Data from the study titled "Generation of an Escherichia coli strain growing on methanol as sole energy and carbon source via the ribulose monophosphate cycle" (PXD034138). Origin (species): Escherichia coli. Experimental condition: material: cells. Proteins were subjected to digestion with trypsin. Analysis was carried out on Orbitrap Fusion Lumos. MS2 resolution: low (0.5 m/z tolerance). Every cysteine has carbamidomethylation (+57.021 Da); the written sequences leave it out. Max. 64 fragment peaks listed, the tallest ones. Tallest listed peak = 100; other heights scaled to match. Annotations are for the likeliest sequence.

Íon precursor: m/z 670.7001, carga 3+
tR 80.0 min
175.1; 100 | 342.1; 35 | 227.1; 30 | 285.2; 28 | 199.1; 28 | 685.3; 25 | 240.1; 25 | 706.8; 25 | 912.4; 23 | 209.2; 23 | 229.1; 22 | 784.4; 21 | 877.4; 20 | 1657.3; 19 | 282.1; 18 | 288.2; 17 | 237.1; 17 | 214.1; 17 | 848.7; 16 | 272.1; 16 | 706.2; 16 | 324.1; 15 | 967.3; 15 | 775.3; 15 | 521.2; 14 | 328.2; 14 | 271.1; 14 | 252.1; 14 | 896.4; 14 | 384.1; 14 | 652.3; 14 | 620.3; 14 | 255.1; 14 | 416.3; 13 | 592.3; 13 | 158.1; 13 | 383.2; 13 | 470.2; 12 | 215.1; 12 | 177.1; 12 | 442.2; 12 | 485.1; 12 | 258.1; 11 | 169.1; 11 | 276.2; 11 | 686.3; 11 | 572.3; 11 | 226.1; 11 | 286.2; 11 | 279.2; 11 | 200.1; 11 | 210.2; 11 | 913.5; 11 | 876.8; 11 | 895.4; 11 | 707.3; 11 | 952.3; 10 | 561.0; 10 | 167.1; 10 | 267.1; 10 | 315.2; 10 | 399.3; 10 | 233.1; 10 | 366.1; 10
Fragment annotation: 158.1 [b3²⁺ or y1-NH3] | 175.1 [y1] | 240.1 [b2-H2O] | 258.1 [b2] | 271.1 [y2-NH3] | 288.2 [y2] | 315.2 [b3] | 383.2 [y3-H2O] | 592.3 [y10²⁺] | 685.3 [y6] | 686.3 [y6+i] | 706.8 [y12²⁺] | 775.3 [y13²⁺] | 784.4 [y7] | 848.7 [y14²⁺] | 877.4 [y15²⁺] | 895.4 [y8-NH3] | 912.4 [y8] | 913.5 [y8+i]
Sequence: EKGFHVERDQVGNILIR
Estimated confidence: very high, 99%
Chemical formula: C88H144N28O26
Precursor mass error: -1.1 ppm
Matched intensity: 37%
Source protein: Cytosol non-specific dipeptidase (pepD, P15288)
Neutral mass: 2009.078 Da
Order not fixed by the main ion series: E1-K2, V6-E7, R8-D9, G12-L15